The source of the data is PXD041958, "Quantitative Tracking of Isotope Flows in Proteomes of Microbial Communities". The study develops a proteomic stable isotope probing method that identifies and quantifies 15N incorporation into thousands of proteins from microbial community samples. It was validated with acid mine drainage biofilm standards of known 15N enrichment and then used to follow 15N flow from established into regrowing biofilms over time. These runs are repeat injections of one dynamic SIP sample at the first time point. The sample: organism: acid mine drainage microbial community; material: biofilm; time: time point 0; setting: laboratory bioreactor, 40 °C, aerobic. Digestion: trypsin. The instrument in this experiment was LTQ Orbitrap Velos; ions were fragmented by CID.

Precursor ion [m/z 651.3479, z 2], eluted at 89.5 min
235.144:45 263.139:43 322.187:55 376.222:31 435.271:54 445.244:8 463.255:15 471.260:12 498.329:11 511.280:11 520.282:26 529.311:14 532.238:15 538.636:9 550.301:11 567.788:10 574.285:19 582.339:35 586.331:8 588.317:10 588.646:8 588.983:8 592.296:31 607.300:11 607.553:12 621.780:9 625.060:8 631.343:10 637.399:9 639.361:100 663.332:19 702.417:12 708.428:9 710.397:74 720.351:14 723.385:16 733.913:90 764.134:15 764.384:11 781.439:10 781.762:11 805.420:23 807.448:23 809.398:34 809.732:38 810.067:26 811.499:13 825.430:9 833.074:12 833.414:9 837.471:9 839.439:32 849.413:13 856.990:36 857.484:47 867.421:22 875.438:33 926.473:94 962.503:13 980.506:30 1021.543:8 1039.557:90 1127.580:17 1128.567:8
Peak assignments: 322.187 y2; 435.271 y3; 582.339 y4; 639.361 y5; 710.397 y6; 839.439 y7; 926.473 y8; 1039.557 y9; 520.282 y9^2+; 263.139 b2; 376.222 b3; 463.255 b4; 592.296 b5; 663.332 b6; 720.351 b7; 867.421 b8; 980.506 b9; 1127.580 b10; 1021.543 y9-H2O; 511.280 y9-H2O^2+; 445.244 b4-H2O; 574.285 b5-H2O; 849.413 b8-H2O; 962.503 b9-H2O; 235.144 a2
Top candidate: VYLSQ(deam)AGFLFR
Assignment confidence: near certain, 99%
Lower-ranked matches: none in contention
Monoisotopic mass: 1300.6816 Da
Explained intensity: 57%
Order not fixed by the main ion series: V1-Y2